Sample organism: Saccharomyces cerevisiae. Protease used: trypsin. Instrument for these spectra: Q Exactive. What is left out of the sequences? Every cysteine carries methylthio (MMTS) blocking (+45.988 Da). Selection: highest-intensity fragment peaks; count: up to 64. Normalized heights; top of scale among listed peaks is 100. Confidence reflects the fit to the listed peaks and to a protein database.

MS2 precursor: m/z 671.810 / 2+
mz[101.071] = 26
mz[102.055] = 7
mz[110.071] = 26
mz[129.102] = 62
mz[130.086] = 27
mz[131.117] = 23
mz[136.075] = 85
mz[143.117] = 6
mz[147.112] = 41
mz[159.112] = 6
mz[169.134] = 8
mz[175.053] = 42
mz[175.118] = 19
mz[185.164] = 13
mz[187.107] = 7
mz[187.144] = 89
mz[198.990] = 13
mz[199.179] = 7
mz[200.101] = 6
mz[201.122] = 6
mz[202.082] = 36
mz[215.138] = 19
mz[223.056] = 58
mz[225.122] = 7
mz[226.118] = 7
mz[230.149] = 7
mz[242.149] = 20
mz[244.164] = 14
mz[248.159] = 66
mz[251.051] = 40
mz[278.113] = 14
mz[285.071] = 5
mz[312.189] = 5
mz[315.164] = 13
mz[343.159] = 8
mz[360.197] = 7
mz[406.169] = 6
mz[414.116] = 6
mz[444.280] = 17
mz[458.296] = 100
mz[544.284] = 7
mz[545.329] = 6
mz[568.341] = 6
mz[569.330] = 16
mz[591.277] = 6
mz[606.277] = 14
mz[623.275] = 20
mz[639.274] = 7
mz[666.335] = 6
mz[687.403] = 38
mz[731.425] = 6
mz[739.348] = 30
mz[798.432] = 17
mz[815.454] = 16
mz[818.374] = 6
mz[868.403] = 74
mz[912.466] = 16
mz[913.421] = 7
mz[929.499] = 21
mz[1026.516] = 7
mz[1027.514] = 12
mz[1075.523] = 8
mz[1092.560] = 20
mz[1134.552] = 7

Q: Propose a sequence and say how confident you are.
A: TCYNQTQPITK
Posterior probability: 99%

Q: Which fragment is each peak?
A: 458.296 = y4, 187.144 = int. IT-CO, 136.075 = immonium Y, 248.159 = y2, 129.102 = y1-H2O, 223.056 = a2, 147.112 = y1, 251.051 = b2, 687.403 = y6, 130.086 = y1-NH3, 101.071 = immonium Q, 929.499 = y8, 1092.560 = y9, 215.138 = int. IT, 798.432 = y7-NH3, 912.466 = y8-NH3, 569.330 = y5-NH3, 815.454 = y7, 278.113 = int. YN, 1075.523 = y9-NH3, 230.149 = y2-H2O, 226.118 = int. QP, 568.341 = y5-H2O, 406.169 = int. YNQ, 414.116 = b3, 312.189 = int. PIT